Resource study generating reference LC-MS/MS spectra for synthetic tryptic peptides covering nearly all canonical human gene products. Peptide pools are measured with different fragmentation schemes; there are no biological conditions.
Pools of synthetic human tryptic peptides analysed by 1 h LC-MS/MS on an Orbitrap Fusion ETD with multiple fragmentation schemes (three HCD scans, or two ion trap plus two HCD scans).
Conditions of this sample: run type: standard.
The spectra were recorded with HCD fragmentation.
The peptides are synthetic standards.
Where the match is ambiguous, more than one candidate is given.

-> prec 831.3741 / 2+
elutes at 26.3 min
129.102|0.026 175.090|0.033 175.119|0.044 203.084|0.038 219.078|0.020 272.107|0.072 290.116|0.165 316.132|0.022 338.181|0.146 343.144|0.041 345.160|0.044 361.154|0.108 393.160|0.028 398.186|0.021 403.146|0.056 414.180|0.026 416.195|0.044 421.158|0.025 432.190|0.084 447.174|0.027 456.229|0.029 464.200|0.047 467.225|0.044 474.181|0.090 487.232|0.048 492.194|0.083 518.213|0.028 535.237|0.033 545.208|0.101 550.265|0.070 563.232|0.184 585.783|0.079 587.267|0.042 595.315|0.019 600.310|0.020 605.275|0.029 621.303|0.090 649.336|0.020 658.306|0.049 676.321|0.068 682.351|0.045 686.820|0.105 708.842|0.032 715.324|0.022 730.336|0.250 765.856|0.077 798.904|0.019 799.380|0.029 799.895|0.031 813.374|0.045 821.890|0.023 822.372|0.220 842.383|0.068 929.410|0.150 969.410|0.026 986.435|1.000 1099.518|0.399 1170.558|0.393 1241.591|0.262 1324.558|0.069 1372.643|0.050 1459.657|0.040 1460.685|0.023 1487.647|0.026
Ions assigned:
175.119 → y1
338.181 → y2
467.225 → y3
595.315 → y4
682.351 → y5
842.383 → y6
929.410 → y7
986.435 → y8
1099.518 → y9
550.265 → y9++
1170.558 → y10
585.783 → y10++
1241.591 → y11
621.303 → y11++
1372.643 → y12
686.820 → y12++
1459.657 → y13
730.336 → y13++
765.856 → y14++
203.084 → b2
290.116 → b3
421.158 → b4
492.194 → b5
563.232 → b6
676.321 → b7
1324.558 → b13
1487.647 → b14
969.410 → y8-NH3
272.107 → b3-H2O
403.146 → b4-H2O
474.181 → b5-H2O
658.306 → b7-H2O
715.324 → b8-H2O
175.090 → a2
393.160 → a4
464.200 → a5
535.237 → a6
822.372 → precursor-H2O++
219.078 → int SM
361.154 → int ASMA
Possible sequences:
- MASMAAIGSC[Carbamidomethyl]SKEYR [99%]
Modifications: carbamidomethylation on C10 | Formula: C67H112N20O23S3 | Monoisotopic mass: 1660.7371 Da | Share of listed intensity explained: 85% | Backbone bonds with an ion: 14 of 14 | Observed mass: 1660.734 Da